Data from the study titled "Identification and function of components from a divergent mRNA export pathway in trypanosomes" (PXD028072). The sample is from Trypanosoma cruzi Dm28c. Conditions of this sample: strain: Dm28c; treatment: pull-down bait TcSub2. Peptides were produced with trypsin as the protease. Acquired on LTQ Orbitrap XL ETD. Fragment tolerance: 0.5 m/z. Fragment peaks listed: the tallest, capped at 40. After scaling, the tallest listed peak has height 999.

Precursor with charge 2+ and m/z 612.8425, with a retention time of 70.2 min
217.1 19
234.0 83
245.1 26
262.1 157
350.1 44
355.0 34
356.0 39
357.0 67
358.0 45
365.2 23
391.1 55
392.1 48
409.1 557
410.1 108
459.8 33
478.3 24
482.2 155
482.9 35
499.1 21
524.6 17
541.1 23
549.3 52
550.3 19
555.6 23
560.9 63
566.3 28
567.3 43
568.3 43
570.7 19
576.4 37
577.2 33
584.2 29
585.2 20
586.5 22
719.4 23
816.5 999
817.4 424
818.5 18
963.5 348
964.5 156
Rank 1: NFFPGLALFAK
ID confidence: confident, 99%
Mods: none | Molecular formula: C62H89N13O13 | Precursor mass error: +0.1 ppm | Explained intensity: 80% | Bonds covered: 6 of 10 | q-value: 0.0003 | Protein: Letm1 RBD domain-containing protein (TCDM_04206, V5DIA8) | Taxon: Trypanosoma cruzi | Measured neutral mass: 1223.670 Da
Identified fragments:
- y3+ +FAK, 365.2
- y4+ +L, 478.3
- y5+ +A, 549.3
- y7+ +GL, 719.4
- y8+ +P, 816.5
- y9+ +F, 963.5
- y9++, 482.2
- b2+ +NF, 262.1
- b3+ +F, 409.1
- b2-NH3+, 245.1
- b3-H2O+, 391.1
- a2+, 234.0
- b3+ M+1, 410.1
- y5+ M+1, 550.3
- y8+ M+1, 817.4
- y9+ M+1, 964.5